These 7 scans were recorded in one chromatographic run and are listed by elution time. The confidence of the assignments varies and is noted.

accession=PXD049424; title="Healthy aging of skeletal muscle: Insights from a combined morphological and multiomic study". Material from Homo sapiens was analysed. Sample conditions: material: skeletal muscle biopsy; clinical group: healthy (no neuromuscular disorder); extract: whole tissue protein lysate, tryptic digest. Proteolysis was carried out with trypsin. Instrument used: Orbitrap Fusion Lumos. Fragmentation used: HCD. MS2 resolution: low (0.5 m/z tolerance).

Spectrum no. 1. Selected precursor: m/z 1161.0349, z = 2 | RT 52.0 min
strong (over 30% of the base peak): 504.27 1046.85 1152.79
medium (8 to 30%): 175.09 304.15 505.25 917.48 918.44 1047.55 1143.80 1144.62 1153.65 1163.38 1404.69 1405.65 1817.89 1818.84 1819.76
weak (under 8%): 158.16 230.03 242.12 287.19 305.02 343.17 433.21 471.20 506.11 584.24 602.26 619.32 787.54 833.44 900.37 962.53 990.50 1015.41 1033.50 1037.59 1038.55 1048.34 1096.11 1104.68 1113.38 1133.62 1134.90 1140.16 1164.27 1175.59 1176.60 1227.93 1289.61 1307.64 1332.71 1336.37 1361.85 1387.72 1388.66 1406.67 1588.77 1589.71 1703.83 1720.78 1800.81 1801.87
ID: not identified
Measured neutral mass: 2320.055 Da

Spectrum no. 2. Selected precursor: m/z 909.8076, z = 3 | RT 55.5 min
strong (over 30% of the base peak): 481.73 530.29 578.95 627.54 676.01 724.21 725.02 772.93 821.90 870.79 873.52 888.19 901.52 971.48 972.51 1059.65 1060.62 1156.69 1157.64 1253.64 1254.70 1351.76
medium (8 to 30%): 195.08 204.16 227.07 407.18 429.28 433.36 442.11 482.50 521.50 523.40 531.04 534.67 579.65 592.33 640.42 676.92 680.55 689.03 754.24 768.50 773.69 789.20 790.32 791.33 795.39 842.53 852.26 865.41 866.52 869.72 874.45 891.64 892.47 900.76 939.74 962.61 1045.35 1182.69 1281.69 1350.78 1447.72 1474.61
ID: SRPLS[Phospho]PVATPPPPPPPPPPPPPSSQR (90%) or S[Phospho]RPLSPVATPPPPPPPPPPPPPSSQR (5%)
The fragments leave the site open.
Monoisotopic mass: 2726.3945 Da
Source protein: Leiomodin-2 (LMOD2, Q6P5Q4)
Location: 412-437
Measured neutral mass: 2726.401 Da
Explained peaks for the leading candidate: y_8^2+ at 433.36, y_9^2+ at 481.73, b_5-98 at 523.40, y_10^2+ at 530.29, y_11^2+ at 578.95, b_11^2+ or b_12-98^2+ at 592.33, y_12^2+ at 627.54, b_13-98^2+ at 640.42, y_13^2+ at 676.01, b_13-18^2+ at 680.55, b_14-98^2+ at 689.03, y_14^2+ at 724.21, y_7 at 768.50, y_15^2+ at 772.93, y_16^2+ at 821.90, y_8 at 865.41, b_9-98 at 891.64, y_9 at 962.61, b_9-18 or b_19-18^2+ at 971.48, y_21-18^2+ at 1045.35, y_10 at 1059.65, y_11 at 1156.69, y_11 13C at 1157.64, b_12-98 at 1182.69, y_12 at 1253.64, y_12 13C at 1254.70, y_13 at 1350.78, y_14 at 1447.72

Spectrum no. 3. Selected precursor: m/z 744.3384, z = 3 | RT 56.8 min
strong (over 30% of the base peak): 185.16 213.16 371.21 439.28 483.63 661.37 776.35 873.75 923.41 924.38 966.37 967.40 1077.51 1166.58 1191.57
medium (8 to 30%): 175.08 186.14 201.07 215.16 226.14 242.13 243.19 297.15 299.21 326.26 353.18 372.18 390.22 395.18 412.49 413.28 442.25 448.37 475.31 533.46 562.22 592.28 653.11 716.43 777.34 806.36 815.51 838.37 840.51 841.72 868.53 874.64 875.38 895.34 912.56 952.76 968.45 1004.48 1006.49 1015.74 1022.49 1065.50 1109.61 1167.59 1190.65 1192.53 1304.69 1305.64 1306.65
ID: RGTGGVDT[Phospho]AAVGSVFDVSNADR (65%) or RGT[Phospho]GGVDTAAVGSVFDVSNADR (15%)
The fragments leave the site open.
Measured neutral mass: 2229.993 Da
Explained peaks for the leading candidate: y_1 at 175.08, b_5^2+ at 215.16, b_3-18 at 297.15, b_9^2+ at 448.37, y_4 at 475.31, b_10^2+ at 483.63, b_11^2+ at 533.46, y_5 at 562.22, y_6 at 661.37, y_7 at 776.35, y_7 13C at 777.34, b_8-18 at 806.36, b_9 at 895.34, y_8 at 923.41, y_8 13C at 924.38, b_10 at 966.37, b_10 13C at 967.40, y_9-18 at 1004.48, y_9 at 1022.49, b_11 at 1065.50, y_10 at 1109.61, y_11 at 1166.58, y_11 13C at 1167.59

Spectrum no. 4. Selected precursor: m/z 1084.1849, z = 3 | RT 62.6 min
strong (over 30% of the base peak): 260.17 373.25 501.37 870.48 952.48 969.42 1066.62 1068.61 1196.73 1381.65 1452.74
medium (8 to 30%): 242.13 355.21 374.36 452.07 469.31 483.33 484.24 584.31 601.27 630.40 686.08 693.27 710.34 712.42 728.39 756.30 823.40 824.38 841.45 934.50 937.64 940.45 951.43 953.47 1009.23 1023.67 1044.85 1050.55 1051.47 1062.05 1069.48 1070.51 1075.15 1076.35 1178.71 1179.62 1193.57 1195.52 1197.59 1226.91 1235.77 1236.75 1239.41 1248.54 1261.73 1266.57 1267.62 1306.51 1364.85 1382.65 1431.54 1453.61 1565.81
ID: EKNDLQLQVQSEADSLADAEERC[+47.9847]EQLIK (35%)
Measured neutral mass: 3249.533 Da
Explained peaks: y_2 at 260.17, b_3-17 or y_3-18 at 355.21, y_3 at 373.25, y_3 13C at 374.36, y_7^2+ or b_4-18 at 469.31, y_4-18 at 483.33, y_4 at 501.37, y_5 at 630.40, b_6-18 at 710.34, b_6 at 728.39, b_7-18 at 823.40, b_7 at 841.45, y_7 at 937.64, b_8-18 at 951.43, b_8-17 at 952.48, b_8-17 13C at 953.47, b_8 at 969.42, b_9-18 at 1050.55, y_8 at 1066.62, b_9 at 1068.61, b_9 13C at 1069.48, b_10-18 at 1178.71, y_9 at 1195.52, b_10 at 1196.73, b_10 13C at 1197.59, b_22^2+ at 1235.77, y_10 at 1266.57, y_10 13C at 1267.62, y_11 at 1381.65, y_12 at 1452.74, y_12 13C at 1453.61, y_13 at 1565.81

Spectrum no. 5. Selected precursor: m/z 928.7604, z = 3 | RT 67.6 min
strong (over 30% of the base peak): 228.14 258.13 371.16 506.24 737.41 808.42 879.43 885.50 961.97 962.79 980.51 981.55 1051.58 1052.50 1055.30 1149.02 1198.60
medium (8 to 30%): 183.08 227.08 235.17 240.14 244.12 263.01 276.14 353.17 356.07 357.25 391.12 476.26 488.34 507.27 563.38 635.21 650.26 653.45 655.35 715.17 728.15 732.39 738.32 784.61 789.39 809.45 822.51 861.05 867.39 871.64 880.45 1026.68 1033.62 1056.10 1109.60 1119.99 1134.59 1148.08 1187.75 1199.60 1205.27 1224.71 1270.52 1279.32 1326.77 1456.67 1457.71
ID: EKLC[+31.9898]YVALDFENEM[+15.9949]ATAASSSSLEK (40%)
Measured neutral mass: 2783.259 Da
Explained peaks: b_2-18 at 240.14, b_2 at 258.13, y_2 at 276.14, b_3-18 at 353.17, b_3 at 371.16, y_4 at 476.26, b_4 at 506.24, b_4 13C at 507.27, y_5 at 563.38, y_6 at 650.26, y_13-18^2+ at 655.35, y_7 at 737.41, y_7 13C at 738.32, y_8 at 808.42, y_8 13C at 809.45, b_14^2+ at 867.39, y_9 at 879.43, y_9 13C at 880.45, y_10 at 980.51, y_10 13C at 981.55, y_11-18 at 1033.62, y_11 at 1051.58, y_11 13C at 1052.50, y_12 or b_22^2+ at 1198.60

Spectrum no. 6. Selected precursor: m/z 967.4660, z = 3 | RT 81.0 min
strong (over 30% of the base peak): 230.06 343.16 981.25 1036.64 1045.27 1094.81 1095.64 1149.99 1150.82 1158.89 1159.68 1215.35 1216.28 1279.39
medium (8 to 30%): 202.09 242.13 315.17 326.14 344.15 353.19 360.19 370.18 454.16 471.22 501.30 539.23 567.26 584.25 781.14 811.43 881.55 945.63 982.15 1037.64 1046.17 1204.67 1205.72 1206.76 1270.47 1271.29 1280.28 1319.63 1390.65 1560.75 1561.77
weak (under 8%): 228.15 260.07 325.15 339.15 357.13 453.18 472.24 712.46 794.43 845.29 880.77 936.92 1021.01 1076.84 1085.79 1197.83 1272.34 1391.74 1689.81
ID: NDLQLQVQ[+0.9840]AEAEGLADAEERCDQLIK (70%) or NDLQLQVQAEAEGLADAEERCDQLIK with an M+1 precursor (10%)
The extra dalton could be deamidation or an isotope peak.
Measured neutral mass: 2899.376 Da
Explained peaks for the leading candidate: a_2 at 202.09, b_2 at 230.06, y_2-18 at 242.13, y_2 at 260.07, a_3 at 315.17, b_3-18 at 325.15, b_3-17 at 326.14, b_3 at 343.16, y_6^2+ at 360.19, b_4-18 at 453.18, b_4-17 at 454.16, b_4 at 471.22, b_4 13C at 472.24, y_4 at 501.30, b_5-17 or y_9^2+ at 567.26, b_5 at 584.25, b_6 at 712.46, y_14^2+ at 781.14, b_7-17 at 794.43, b_7 at 811.43, y_15^2+ at 845.29, y_16^2+ at 880.77, y_17^2+ at 945.63, y_18^2+ at 981.25, y_19-18^2+ at 1036.64, y_19^2+ at 1045.27, y_20^2+ at 1094.81, y_21-18^2+ at 1149.99, y_21^2+ at 1158.89, y_10 at 1204.67, y_10 13C at 1205.72, y_22^2+ at 1215.35, y_23^2+ at 1279.39, y_11 at 1319.63, y_12 at 1390.65, y_12 13C at 1391.74, y_14 at 1560.75, y_14 13C at 1561.77, y_15 at 1689.81

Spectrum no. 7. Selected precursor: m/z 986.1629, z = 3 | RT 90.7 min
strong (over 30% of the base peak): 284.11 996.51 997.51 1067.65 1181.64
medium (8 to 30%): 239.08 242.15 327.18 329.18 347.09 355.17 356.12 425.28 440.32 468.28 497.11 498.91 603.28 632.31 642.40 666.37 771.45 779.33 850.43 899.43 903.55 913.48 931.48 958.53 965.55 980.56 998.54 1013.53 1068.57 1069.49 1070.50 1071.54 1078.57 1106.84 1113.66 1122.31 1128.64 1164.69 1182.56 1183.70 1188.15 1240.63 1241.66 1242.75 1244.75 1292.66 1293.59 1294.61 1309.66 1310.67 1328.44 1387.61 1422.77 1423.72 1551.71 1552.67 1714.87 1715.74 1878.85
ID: LGLALNYSVFYYEIQN[+0.9840]APEQACHLAK (35%) or LGLALNYSVFYYEIQNAPEQ[+0.9840]ACHLAK (25%) or LGLALNYSVFYYEIQNAPEQACHLAK with an M+1 precursor (15%) or LGLALNYSVFYYEIQ[+0.9840]NAPEQACHLAK (10%)
Source protein: 14-3-3 protein gamma (YWHAG, P61981)
Location: 173-198
Measured neutral mass: 2955.467 Da
Explained peaks for the leading candidate: b_3 at 284.11, a_4 at 327.18, b_4 at 355.17, a_5 at 440.32, y_4 or b_5 at 468.28, y_9^2+ at 498.91, y_6 at 642.40, y_8 at 899.43, a_9 at 903.55, b_9-18 at 913.48, b_9 at 931.48, y_9 at 996.51, y_9 13C at 997.51, y_17^2+ at 1013.53, y_10 at 1067.65, y_10 13C at 1068.57, b_10 at 1078.57, y_19^2+ at 1106.84, y_11 at 1182.56, y_11 13C at 1183.70, y_20^2+ at 1188.15, b_11 at 1241.66, b_11 13C at 1242.75, y_22-18^2+ or y_12-18 at 1292.66, b_12-17 at 1387.61, y_16 at 1878.85